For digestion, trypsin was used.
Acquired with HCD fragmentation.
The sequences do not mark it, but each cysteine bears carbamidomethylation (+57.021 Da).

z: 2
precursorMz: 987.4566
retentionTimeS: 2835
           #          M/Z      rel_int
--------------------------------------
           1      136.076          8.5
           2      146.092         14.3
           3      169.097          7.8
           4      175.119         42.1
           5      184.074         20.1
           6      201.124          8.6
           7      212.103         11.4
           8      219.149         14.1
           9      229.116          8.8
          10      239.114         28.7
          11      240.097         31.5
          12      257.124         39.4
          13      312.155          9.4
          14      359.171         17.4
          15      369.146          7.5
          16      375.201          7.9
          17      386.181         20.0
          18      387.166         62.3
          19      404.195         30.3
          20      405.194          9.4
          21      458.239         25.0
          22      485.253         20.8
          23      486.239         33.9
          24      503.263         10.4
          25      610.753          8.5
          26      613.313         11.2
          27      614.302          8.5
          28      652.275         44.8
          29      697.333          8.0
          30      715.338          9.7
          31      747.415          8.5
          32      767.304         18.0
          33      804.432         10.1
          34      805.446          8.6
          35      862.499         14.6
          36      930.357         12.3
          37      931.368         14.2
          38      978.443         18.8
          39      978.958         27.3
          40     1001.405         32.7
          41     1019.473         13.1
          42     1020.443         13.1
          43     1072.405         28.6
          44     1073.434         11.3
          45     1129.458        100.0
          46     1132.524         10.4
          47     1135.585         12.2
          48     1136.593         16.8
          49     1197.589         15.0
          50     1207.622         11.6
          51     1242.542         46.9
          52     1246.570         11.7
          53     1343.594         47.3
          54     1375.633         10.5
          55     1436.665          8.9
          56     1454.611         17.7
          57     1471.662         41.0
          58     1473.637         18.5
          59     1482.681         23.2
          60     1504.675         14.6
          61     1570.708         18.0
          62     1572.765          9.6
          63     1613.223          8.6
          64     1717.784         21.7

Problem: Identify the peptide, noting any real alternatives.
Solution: QQFVQTLGAAYDTCTDR (very strong)

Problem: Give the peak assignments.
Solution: 1129.46 y10; 387.17 b3-NH3; 1343.59 y12; 1242.54 y11; 652.28 y5; 175.12 y1; 1471.66 y13; 257.12 b2; 486.24 b4-NH3; 1001.41 y8; 240.10 b2-NH3; 404.20 b3; 239.11 b2-H2O; 978.96 prec-NH3 2+; 1717.78 y15; 485.25 b4-H2O; 386.18 b3-H2O; 978.44 prec-H2O 2+; 767.30 y6; 1570.71 y14; 1454.61 y13-NH3; 931.37 y7 13C; 930.36 y7; 1207.62 b11; 613.31 b5-H2O; 503.26 b4; 715.34 b6-NH3; 614.30 b5-NH3; 136.08 imm. Y; 375.20 internal QFV

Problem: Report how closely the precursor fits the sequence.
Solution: Theoretical m/z 987.4547; mass error +1.9 ppm.

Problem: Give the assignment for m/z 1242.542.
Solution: Identity of m/z 1242.542: y11 - the last 11 residues (LGAAYDTCTDR), charge 1+.

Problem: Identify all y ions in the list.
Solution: y1, y5, y6, y7, y8, y10, y11, y12, y13, y14 and y15.